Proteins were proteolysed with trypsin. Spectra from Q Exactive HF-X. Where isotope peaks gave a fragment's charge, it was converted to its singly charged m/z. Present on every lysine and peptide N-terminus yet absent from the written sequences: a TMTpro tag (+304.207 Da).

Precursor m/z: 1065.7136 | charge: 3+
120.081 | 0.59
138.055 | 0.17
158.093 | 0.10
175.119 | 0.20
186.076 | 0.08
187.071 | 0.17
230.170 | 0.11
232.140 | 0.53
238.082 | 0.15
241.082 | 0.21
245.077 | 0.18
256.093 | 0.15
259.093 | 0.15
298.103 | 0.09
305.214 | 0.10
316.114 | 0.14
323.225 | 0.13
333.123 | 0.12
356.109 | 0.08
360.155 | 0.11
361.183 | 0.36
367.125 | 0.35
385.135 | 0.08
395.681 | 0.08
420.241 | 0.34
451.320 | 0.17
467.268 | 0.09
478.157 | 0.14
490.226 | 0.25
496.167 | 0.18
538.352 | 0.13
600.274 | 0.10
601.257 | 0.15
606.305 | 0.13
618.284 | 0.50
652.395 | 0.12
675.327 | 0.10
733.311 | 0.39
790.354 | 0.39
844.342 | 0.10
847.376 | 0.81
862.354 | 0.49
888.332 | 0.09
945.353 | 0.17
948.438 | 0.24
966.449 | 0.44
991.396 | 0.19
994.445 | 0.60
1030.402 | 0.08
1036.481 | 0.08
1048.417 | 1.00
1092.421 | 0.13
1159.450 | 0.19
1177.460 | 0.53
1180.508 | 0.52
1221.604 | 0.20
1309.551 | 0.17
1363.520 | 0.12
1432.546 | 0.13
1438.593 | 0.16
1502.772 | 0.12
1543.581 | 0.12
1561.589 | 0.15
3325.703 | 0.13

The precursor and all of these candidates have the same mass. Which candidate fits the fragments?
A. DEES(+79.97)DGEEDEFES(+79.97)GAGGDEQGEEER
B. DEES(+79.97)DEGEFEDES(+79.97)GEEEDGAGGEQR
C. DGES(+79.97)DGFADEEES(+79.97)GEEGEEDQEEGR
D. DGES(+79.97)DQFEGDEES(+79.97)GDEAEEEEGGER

Choice C (DGES(+79.97)DGFADEEES(+79.97)GEEGEEDQEEGR). Matched fragment ions of the b and y series: 4 for A, 2 for B, 16 for C and 5 for D.

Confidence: 99%
Fragment matches: {"120.081": "imm(F)", "158.093": "y1-NH3", "175.119": "y1", "187.071": "int. GE", "232.140": "y2", "241.082": "int. EE-H2O", "245.077": "int. DE", "259.093": "int. EE", "298.103": "int. ADE-H2O", "305.214": "whole tag", "316.114": "int. ADE", "361.183": "y3", "420.241": "b1", "490.226": "y4", "600.274": "y5-H2O", "601.257": "y5-NH3", "606.305": "b3", "618.284": "y5", "675.327": "b4-H3PO4", "733.311": "y6", "790.354": "b5-H3PO4", "844.342": "y7-H2O", "847.376": "b6-H3PO4", "862.354": "y7", "888.332": "b5", "945.353": "b6", "991.396": "y8", "994.445": "b7-H3PO4", "1030.402": "y9-H2O", "1048.417": "y9", "1092.421": "b7", "1159.450": "y10-H2O", "1177.460": "y10", "1180.508": "b9-H3PO4", "1309.551": "b10-H3PO4", "1363.520": "y12", "1432.546": "y13-H3PO4", "1438.593": "b11-H3PO4", "1561.589": "y14-H3PO4"}